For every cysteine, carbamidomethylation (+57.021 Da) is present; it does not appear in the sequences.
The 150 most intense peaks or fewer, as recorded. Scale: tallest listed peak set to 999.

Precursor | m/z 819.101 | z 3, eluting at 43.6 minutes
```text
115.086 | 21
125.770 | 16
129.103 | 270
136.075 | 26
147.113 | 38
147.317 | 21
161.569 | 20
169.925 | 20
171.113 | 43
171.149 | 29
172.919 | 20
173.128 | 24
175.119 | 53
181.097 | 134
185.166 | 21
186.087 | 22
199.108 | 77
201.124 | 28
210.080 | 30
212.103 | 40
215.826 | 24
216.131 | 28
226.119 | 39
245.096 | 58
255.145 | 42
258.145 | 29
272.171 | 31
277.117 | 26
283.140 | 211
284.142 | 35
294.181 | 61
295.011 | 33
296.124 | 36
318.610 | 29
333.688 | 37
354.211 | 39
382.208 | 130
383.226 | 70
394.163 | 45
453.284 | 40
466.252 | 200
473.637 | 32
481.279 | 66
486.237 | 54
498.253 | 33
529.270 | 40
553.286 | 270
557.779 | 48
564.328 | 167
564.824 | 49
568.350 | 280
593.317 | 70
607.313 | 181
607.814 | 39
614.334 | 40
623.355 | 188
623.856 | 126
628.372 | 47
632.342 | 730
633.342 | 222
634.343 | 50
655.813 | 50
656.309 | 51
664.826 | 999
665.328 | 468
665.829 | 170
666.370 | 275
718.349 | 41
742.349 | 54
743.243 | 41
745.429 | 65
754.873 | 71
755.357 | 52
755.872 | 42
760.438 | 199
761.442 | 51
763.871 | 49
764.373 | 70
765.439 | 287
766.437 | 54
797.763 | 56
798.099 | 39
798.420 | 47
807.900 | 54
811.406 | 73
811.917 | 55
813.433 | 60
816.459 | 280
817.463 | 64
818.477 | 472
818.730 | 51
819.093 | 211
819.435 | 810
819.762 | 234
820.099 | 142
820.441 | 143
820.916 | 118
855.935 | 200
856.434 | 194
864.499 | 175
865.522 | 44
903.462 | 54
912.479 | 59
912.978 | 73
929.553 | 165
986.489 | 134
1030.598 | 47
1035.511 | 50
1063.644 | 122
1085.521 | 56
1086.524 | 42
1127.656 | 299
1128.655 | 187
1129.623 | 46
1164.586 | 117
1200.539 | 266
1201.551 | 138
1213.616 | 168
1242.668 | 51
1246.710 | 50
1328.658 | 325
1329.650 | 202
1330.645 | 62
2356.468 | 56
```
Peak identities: 147.113 y1; 632.342 y5; 745.429 y6; 816.459 y7; 929.553 y8; 1030.598 y9; 1127.656 y10; 564.328 y10++; 1242.668 y11; 216.131 b2; 986.489 b8; 529.270 b9++; 557.779 b10++; 1213.616 b11; 607.313 b11++; 1328.658 b12; 664.826 b12++; 763.871 b14++; 855.935 b16++; 912.479 b17++; 129.103 y1-H2O; 258.145 y2-NH3; 568.350 y5-CH4SO; 199.108 b2-NH3; 655.813 b12-H2O++; 656.309 b12-NH3++; 754.873 b14-H2O++; 755.357 b14-NH3++; 811.406 b15-H2O++; 903.462 b17-H2O++; 797.763 precursor-CH4SO+++; 813.433 precursor-NH3+++; 173.128 int SL-CO; 186.087 int NA; 201.124 int SL; 245.096 int PM[+15.9949]; 383.226 int PTLA; 486.237 int PM[+15.9949]IQ; 607.814 b11++ 13C; 633.342 y5 13C; 634.343 y5 13C2; 665.328 b12++ 13C; 665.829 b12++ 13C2; 764.373 b14++ 13C; 798.099 precursor-CH4SO+++ 13C; 817.463 y7 13C; 856.434 b16++ 13C; 912.978 b17++ 13C; 1128.655 y10 13C; 1329.650 b12 13C; 1330.645 b12 13C2
Candidate: KSLEERENAGVDPTLAIPM[+15.9949]IQK, probability 99%
Modifications: oxidation on M19 | Formula: C105H179N29O36S | Calculated monoisotopic mass: 2454.2788 Da | Matched intensity: 51% | Bond coverage: 12 of 21 | Taxon: Homo sapiens | Precursor neutral mass: 2454.281 Da | Residues whose order the peaks leave open: K1-S2, L3-N8, P18-Q21

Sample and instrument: The sample derives from Homo sapiens. Digest: trypsin. The method of fragmentation was HCD.